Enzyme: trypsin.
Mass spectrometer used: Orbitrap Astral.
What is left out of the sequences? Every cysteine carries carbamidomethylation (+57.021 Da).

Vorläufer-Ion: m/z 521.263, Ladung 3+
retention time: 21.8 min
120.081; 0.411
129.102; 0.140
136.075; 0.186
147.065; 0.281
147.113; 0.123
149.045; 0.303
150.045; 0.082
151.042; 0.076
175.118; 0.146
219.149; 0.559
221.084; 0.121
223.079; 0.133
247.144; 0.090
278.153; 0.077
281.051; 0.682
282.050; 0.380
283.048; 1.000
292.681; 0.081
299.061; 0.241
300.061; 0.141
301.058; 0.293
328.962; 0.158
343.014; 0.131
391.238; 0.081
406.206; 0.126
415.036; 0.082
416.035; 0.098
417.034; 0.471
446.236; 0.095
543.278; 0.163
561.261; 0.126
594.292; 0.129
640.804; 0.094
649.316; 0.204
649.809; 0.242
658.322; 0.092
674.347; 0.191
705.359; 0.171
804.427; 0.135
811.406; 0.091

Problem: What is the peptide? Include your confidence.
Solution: FVQGTAFHIDEAAR (firm)

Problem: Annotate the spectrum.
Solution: 120.08: Imm-F; 175.12: y1; 219.15: a2; 247.14: b2; 406.21: y7^2; 446.24: y4; 561.26: y5; 594.29: y11^2; 649.32: y12-H2O^2; 649.81: b12-H2O^2; 658.32: y12^2; 674.35: y6; 811.41: y7

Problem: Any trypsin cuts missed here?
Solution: No.

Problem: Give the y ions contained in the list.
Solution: y1, y4, y5, y6, y7, y11 and y12.